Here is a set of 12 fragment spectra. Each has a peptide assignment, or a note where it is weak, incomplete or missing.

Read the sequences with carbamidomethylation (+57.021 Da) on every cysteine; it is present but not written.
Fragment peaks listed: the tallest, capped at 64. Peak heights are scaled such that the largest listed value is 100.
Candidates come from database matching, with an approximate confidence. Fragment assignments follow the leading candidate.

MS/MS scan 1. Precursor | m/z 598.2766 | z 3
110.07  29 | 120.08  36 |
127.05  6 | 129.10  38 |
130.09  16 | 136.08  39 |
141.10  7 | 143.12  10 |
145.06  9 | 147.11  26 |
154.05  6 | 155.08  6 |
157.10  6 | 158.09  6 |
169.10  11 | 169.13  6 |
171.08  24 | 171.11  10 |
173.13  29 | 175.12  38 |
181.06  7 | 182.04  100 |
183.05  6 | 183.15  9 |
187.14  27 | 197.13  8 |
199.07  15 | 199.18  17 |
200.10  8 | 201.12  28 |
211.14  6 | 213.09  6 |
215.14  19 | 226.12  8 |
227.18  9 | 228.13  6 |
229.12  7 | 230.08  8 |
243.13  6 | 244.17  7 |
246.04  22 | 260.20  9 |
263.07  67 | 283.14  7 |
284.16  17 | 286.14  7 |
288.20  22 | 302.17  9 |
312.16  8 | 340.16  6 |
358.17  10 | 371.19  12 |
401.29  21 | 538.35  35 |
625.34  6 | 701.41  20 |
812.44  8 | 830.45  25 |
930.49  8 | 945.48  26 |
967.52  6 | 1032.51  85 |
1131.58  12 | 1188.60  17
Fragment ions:
1032.51,y8
263.07,b2
136.08,Imm-Y
175.12,y1
538.35,y4
110.07,Imm-H
945.48,y7
830.45,y6
288.20,y2
401.29,y3
701.41,y5
1188.60,y10
199.07,b2-CH4SO
1131.58,y9
812.44,y6-H2O
230.08,int. GGN[+0.9840]
312.16,b3-CH4SO
228.13,int. LGG
158.09,y1-NH3
Best match: DM[+15.9949]LGGN[+0.9840]GVSDEYHIIR, 0.90
Monoisotopic mass: 1791.8098 Da | Error: -1.0 ppm

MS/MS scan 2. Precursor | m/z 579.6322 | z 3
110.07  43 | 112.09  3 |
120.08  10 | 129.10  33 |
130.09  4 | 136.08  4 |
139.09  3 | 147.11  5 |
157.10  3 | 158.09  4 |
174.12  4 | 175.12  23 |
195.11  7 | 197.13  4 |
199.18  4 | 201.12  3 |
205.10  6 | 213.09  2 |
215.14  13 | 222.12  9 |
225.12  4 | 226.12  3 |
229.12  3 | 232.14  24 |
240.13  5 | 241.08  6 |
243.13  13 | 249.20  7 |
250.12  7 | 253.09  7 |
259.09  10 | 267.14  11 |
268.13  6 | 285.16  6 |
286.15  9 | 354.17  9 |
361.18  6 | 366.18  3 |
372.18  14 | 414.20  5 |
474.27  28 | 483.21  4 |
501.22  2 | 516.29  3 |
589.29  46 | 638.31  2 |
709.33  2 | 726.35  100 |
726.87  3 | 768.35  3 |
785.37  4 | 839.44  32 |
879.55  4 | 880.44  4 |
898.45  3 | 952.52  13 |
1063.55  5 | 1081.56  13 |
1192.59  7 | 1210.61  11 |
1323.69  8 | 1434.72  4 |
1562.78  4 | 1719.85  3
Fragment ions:
726.35,y6
589.29,y5
110.07,Imm-H
129.10,a1
839.44,y7
474.27,y4
232.14,y2
175.12,y1
372.18,int. ELE
243.13,int. EL
952.52,y8
1081.56,y9
215.14,int. EL-CO
267.14,b2-H2O
1210.61,y10
259.09,int. EE
354.17,int. ELE-H2O
1323.69,y11
253.09,int. HD
1192.59,y10-H2O
285.16,b2
268.13,b2-NH3
241.08,int. EE-H2O
361.18,y3
414.20,b3
1063.55,y9-H2O
158.09,y1-NH3
1434.72,y12-H2O
1562.78,b13
785.37,b6
880.44,b7-H2O
225.12,int. EL-H2O
157.10,b1
898.45,b7
201.12,int. DL-CO
366.18,int. LHD
229.12,int. DL
726.87,y12^2
112.09,Imm-R-NH3
638.31,b5-H2O
501.22,int. ELEE
Best match: [+27.9949]-KQELEELLHDLEGR, 0.90
Monoisotopic mass: 1735.8741 Da | Error: +0.4 ppm

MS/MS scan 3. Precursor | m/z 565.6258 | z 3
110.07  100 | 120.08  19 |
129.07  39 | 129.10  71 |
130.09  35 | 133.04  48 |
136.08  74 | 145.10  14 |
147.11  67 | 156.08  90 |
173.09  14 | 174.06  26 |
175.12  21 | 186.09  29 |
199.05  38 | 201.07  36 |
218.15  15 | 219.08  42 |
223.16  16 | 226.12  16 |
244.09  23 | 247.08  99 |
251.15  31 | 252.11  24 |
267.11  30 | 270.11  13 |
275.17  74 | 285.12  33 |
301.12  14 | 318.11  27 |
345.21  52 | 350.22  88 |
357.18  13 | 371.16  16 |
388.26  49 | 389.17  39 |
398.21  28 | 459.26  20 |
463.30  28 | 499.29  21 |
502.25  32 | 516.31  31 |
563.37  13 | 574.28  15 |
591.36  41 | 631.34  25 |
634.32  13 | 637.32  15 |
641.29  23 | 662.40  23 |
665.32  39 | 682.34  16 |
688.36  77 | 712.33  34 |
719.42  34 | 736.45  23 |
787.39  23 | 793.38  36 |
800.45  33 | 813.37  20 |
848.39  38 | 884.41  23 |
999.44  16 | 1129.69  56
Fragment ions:
110.07,Imm-H
136.08,Imm-Y
129.10,y1-H2O
147.11,y1
345.21,y3
389.17,b3
665.32,b5
793.38,b6
130.09,y1-NH3
502.25,b4
252.11,b2
787.39,y7
459.26,y4
371.16,b3-H2O
574.28,y5
637.32,a5
Best match: NHHLYQLNVDNPTK isolated at M+2, 0.90
Monoisotopic mass: 1691.8380 Da

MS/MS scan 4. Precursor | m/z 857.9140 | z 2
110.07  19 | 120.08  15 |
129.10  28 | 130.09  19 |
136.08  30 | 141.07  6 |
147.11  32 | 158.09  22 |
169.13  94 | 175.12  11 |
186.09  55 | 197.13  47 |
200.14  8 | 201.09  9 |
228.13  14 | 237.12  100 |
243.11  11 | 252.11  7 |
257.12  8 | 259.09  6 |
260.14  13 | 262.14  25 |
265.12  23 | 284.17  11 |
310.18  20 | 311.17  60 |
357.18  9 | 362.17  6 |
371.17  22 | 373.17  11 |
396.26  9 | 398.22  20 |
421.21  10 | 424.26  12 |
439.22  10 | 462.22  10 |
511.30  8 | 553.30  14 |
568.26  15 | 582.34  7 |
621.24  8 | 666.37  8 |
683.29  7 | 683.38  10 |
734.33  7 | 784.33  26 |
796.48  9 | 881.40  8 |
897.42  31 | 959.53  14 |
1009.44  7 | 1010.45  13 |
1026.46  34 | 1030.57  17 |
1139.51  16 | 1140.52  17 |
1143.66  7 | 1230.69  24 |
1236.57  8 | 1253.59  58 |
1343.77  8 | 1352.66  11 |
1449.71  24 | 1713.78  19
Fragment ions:
237.12,a2
311.17,int. PVN
1253.59,y10
1026.46,y8
147.11,y1
897.42,y7
136.08,Imm-Y
129.10,y1-H2O
784.33,y6
1449.71,y12
265.12,b2
310.18,y2
130.09,y1-NH3
568.26,y4
553.30,int. PVNLE
1010.45,y8-NH3+i
424.26,int. PVNL
1352.66,y11
421.21,y3-H2O
357.18,int. NLE
1236.57,y10-NH3
683.29,y5
1009.44,y8-NH3
362.17,b3
Best match: TYPVNLELTDEEYK isolated at M+1, 0.99
Monoisotopic mass: 1712.8145 Da

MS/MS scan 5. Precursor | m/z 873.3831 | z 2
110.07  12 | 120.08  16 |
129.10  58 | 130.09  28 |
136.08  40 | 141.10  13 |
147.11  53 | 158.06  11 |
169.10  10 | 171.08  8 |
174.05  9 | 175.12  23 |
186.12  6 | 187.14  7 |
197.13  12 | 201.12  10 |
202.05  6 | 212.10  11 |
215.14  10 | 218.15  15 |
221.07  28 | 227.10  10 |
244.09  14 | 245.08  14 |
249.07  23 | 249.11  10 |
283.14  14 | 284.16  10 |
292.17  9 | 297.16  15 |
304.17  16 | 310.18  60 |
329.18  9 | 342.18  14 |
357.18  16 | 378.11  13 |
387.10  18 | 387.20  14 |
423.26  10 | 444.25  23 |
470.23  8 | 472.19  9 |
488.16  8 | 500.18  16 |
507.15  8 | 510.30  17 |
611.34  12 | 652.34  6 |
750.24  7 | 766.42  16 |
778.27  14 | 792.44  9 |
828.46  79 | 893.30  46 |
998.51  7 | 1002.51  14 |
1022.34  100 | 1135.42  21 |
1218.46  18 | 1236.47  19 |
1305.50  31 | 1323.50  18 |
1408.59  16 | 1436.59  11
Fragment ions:
1022.34,b8
310.18,y2
129.10,y1-H2O
147.11,y1
893.30,b7
136.08,Imm-Y
1305.50,b11-H2O
130.09,y1-NH3
1135.42,b9
1236.47,b10
1218.46,b10-H2O
1323.50,b11
510.30,y4
1408.59,a12
120.08,Imm-F
244.09,int. EN
778.27,b6-H2O
197.13,int. IT-H2O
611.34,y5
1436.59,b12
215.14,int. IT
423.26,y3
201.12,int. SL
292.17,y2-H2O
187.14,int. IT-CO
Best match: M[+15.9949]FEENED[-18.0106]EITSLYK, 0.35; M[+15.9949]FE[-18.0106]ENEDEITSLYK, 0.15; M[+15.9949]FEE[-18.0106]NEDEITSLYK, 0.15; M[+15.9949]FEENE[-18.0106]DEITSLYK, 0.15; another sequence or form, 0.20

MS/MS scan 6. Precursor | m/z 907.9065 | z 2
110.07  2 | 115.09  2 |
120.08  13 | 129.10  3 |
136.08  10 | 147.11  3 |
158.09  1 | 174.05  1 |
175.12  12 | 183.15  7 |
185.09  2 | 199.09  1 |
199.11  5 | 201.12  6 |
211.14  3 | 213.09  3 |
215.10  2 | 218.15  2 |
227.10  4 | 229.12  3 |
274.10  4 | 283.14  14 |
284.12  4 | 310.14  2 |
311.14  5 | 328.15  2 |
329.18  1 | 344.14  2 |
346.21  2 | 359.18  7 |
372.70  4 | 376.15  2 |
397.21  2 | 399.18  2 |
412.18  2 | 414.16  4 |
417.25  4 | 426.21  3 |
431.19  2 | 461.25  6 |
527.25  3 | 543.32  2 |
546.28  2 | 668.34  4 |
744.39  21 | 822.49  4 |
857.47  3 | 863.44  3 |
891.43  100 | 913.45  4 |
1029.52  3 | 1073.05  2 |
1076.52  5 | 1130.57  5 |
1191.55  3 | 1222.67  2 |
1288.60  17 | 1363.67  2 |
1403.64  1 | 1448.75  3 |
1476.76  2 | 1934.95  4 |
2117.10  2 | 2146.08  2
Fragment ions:
1288.60,y9
283.14,a2
120.08,Imm-F
175.12,y1
136.08,Imm-Y
359.18,y2-H2O
311.14,b2
1076.52,y7
913.45,y6
1191.55,y8
412.18,b3
376.15,int. PDY
158.09,y1-NH3
1403.64,y10
Best match: FYTDPDYFFELW[+15.9949]R, 0.70; another sequence or form, 0.30

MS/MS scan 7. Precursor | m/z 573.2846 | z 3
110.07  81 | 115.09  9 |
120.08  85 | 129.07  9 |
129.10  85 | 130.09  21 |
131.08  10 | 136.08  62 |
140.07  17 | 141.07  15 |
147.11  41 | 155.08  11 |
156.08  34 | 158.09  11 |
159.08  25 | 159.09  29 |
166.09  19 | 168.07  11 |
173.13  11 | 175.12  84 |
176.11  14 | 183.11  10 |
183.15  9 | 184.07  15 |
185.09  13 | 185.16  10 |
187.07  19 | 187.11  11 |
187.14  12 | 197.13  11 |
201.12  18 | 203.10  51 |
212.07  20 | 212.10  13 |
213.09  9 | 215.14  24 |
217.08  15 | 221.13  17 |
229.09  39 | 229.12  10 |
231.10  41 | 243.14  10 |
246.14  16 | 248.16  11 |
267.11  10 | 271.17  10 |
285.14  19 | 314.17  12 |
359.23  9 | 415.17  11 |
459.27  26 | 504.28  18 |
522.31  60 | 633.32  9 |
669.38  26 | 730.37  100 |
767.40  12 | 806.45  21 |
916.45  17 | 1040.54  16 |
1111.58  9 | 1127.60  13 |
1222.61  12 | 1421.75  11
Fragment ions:
120.08,Imm-F
175.12,y1
110.07,Imm-H
522.31,y4
203.10,a2
231.10,b2
669.38,y5
806.45,y6
1040.54,y8
1222.61,y10-NH3
158.09,y1-NH3
1421.75,y12-CH4SO
213.09,b2-H2O
1111.58,y9
Best match: TEVM[+15.9949]QASFHFPLHR isolated at M+2, 0.99
Monoisotopic mass: 1714.8250 Da

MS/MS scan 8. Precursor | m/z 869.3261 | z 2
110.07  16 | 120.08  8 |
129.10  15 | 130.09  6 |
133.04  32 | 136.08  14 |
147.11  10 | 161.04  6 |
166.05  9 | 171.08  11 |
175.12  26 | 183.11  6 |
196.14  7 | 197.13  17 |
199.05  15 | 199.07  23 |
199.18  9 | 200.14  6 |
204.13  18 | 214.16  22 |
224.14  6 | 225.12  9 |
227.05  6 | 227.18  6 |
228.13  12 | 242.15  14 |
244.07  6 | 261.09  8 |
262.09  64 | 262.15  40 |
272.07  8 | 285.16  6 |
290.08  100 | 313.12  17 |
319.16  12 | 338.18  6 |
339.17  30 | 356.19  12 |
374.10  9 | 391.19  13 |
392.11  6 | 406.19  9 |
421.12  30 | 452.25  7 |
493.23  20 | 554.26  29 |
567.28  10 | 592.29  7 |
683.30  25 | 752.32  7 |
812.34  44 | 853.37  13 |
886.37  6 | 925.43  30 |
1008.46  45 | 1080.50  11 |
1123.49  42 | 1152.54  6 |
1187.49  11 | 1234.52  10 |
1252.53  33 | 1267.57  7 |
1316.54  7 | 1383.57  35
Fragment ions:
290.08,b2
262.09,a2
1008.46,y8-CH4SO
812.34,y6
1123.49,y9-CH4SO
262.15,y2
1383.57,y11-CH4SO
1252.53,y10-CH4SO
133.04,a1
421.12,b3
925.43,y7
554.26,y4
175.12,y1
683.30,y5
136.08,Imm-Y
391.19,y3
1187.49,y9
374.10,int. EDM[+15.9949]-H2O
261.09,int. EM
272.07,b2-H2O
1316.54,y10
392.11,int. EDM[+15.9949]
Best match: CEMEDM[+15.9949]IEEYESR isolated at M+1, 0.99
Monoisotopic mass: 1735.6375 Da

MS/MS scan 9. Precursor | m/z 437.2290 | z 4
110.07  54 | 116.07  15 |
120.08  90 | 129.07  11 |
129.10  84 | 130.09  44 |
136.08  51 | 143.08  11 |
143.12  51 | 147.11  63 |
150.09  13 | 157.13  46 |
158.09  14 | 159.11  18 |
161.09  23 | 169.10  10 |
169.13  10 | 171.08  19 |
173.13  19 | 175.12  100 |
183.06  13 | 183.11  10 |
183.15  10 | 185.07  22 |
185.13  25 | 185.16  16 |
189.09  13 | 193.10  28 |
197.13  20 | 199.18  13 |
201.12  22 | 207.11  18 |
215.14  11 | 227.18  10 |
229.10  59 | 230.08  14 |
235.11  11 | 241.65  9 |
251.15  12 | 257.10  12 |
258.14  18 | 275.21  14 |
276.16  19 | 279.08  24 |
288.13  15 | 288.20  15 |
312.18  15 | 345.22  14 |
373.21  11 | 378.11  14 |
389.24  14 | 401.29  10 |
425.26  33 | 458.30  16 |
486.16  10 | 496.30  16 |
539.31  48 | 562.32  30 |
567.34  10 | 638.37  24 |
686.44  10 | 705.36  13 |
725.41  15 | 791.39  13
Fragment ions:
175.12,y1
110.07,Imm-H
157.13,a2
425.26,y3
562.32,y4
185.13,b2
288.20,y2
158.09,y1-NH3
791.39,y6
Best match: ALVEN[+0.9840]NTVLNDHHLR, 0.35; ALVENN[+0.9840]TVLNDHHLR, 0.30; another sequence or form, 0.35

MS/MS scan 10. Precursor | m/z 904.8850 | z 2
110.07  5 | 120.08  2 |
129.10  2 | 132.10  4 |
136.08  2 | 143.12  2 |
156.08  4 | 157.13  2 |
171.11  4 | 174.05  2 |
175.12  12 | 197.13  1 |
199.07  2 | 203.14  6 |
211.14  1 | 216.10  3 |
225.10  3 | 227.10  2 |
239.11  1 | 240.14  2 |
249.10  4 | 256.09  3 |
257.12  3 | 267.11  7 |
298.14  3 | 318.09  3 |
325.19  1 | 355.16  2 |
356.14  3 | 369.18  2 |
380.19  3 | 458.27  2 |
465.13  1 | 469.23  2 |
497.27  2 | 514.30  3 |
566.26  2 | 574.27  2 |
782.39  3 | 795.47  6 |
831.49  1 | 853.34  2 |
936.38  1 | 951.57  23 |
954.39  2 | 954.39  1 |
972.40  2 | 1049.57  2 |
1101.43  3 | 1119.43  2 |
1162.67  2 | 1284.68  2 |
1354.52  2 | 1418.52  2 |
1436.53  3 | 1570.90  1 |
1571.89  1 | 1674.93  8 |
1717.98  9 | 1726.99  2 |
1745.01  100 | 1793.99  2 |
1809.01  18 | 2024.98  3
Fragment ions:
267.11,b2
203.14,y2
110.07,Imm-H
132.10,y1
249.10,b2-H2O
1436.53,b12
380.19,b3
1101.43,b9-H2O
972.40,b8
1418.52,b12-H2O
1119.43,b9
853.34,b7-H2O
566.26,b5
239.11,a2
954.39,b8-H2O
Best match: EHLGESW[+31.9898]TM[+15.9949]SDDAVAI, 0.40; another sequence or form, 0.60

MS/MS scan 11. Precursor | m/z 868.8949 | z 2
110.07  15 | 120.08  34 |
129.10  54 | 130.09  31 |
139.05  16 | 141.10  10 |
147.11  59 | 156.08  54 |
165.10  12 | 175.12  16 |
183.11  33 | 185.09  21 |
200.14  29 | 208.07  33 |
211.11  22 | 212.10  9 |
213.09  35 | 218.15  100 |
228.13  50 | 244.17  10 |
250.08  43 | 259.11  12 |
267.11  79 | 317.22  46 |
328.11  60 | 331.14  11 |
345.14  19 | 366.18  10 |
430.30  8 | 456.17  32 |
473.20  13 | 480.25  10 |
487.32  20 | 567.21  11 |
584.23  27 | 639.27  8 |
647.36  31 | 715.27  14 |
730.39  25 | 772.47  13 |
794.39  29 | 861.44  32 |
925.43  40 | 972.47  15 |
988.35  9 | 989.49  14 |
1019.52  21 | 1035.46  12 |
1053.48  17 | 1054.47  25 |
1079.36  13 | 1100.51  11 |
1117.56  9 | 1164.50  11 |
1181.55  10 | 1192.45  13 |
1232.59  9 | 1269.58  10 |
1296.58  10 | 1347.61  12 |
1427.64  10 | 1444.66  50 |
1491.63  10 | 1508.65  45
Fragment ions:
218.15,y2
328.11,int. PDD
147.11,y1
129.10,y1-H2O
228.13,b2
1444.66,y13-CH4SO
317.22,y3
1508.65,y13
925.43,y8
456.17,int. PDDQ
861.44,y8-CH4SO
647.36,y6
130.09,y1-NH3
200.14,a2
794.39,y7
584.23,int. PDDQQ
730.39,y7-CH4SO
211.11,b2-NH3
487.32,y5
989.49,y9-CH4SO
715.27,int. PDDQQM
1347.61,y12-CH4SO
331.14,int. CGL
1181.55,y10
1296.58,y11
1491.63,y13-NH3
430.30,y4
Best match: INPDDQQMM[+15.9949]CGLVAK isolated at M+1, 0.98
Monoisotopic mass: 1734.7739 Da

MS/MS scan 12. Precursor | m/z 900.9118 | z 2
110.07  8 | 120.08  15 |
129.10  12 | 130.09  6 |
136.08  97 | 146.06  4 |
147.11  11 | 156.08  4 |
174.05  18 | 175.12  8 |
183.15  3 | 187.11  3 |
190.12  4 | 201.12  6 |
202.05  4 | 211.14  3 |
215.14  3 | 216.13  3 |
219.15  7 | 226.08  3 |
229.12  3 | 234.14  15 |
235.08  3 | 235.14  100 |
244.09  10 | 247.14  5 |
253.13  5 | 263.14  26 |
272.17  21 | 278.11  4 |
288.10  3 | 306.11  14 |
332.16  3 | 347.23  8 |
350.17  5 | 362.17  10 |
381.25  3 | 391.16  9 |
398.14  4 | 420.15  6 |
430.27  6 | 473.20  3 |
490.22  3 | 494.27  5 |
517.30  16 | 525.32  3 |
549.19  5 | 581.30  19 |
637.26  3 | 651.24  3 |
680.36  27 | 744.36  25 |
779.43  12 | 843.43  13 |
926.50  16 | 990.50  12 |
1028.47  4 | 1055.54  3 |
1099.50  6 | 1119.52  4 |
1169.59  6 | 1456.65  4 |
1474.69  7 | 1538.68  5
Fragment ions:
235.14,a2
136.08,Imm-Y
680.36,y6-CH4SO
263.14,b2
744.36,y6
581.30,y5
517.30,y5-CH4SO
926.50,y8-CH4SO
234.14,y2
120.08,Imm-F
306.11,int. SW[+31.9898]
843.43,y7
779.43,y7-CH4SO
990.50,y8
129.10,y1-H2O
147.11,y1
244.09,int. NE
391.16,int. NEF
347.23,y3
219.15,int. FV-CO
1474.69,y12-CH4SO
130.09,y1-NH3
201.12,int. LS
430.27,y4-CH4SO
420.15,int. SW[+31.9898]N
1169.59,y10-CH4SO
549.19,int. SW[+31.9898]NE
247.14,int. FV
350.17,b3
494.27,y4
1538.68,y12
278.11,int. SW[+31.9898]-CO
398.14,int. YSM[+15.9949]
226.08,int. NE-H2O
187.11,int. VS
216.13,y2-H2O
1055.54,y9-CH4SO
332.16,b3-H2O
288.10,int. SW[+31.9898]-H2O
Best match: YVSW[+31.9898]NEFVYSM[+15.9949]LSK, 0.85; another sequence or form, 0.15
Monoisotopic mass: 1799.8076 Da | Error: +0.8 ppm

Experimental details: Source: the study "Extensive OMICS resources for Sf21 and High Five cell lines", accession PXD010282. The study's record names Spodoptera frugiperda and Trichoplusia ni. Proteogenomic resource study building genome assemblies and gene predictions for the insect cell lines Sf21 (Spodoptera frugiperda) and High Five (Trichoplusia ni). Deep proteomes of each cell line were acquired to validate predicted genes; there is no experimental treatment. The sample was digested using trypsin. The software merged each recognised isotope cluster into one peak at charge 1.